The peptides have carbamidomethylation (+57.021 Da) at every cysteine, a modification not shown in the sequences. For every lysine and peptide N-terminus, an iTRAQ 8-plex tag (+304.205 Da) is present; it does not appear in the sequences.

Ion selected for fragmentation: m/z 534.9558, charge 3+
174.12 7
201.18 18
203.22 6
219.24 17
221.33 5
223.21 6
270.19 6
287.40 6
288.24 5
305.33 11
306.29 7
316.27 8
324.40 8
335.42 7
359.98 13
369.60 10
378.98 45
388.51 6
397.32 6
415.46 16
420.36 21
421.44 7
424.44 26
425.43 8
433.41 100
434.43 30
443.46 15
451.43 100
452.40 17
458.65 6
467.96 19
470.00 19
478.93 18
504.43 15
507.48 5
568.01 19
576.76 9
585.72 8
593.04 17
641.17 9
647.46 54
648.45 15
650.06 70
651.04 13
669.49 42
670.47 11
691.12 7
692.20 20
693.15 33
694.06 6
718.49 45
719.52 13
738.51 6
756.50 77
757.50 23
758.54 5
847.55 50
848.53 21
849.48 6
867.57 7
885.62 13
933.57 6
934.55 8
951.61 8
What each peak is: y1+ +K at 451.43, y2+ +W(diox) at 669.49, y2++ at 335.42, y3+ +S at 756.50, y3++ at 378.98, y4+ +E at 885.62, y4++ at 443.46, y5++ +A at 478.93, b1+ +Q at 433.41, b3+ +VD at 647.46, b4+ +A at 718.49, b4++ at 359.98, b5+ +E at 847.55, b5++ at 424.44, b6+ +S at 934.55, b6++ at 467.96, y3-H2O+ at 738.51, y4-H2O+ at 867.57, y5-H2O++ at 470.00, b5-H2O++ at 415.46, b7-H2O++ at 568.01, a2+ at 504.43, b7++ or y7-H2O++ at 576.76, b1+ isotope at 434.43, y1+ isotope at 452.40, b3+ isotope at 648.45, y2+ isotope at 670.47, b4+ isotope at 719.52, y3+ isotope at 757.50, b5+ isotope at 848.53
Possible peptides:
#1 QVDAESW(diox)K (prob. 90%)
Modified residues: dioxidation on W7 | Molecular formula: C56[13C]14H111N17[15N]2O23 | Calculated monoisotopic mass: 1601.8511 Da | Precursor mass error: -3.4 ppm | Intensity explained: 69% | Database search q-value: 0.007 | Neutral mass: 1601.846 Da | Stretches of unproven order: V2-D3

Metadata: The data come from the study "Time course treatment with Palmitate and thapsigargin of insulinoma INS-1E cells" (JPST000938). In terms of species, the sample is from Rattus rattus. Conditions of this sample: material: INS-1E insulinoma cells; strain: INS-1E. The proteins had been digested by trypsin. MS/MS on LTQ Orbitrap Velos, fragmentation by CID. MS2 resolution: low (0.5 m/z tolerance).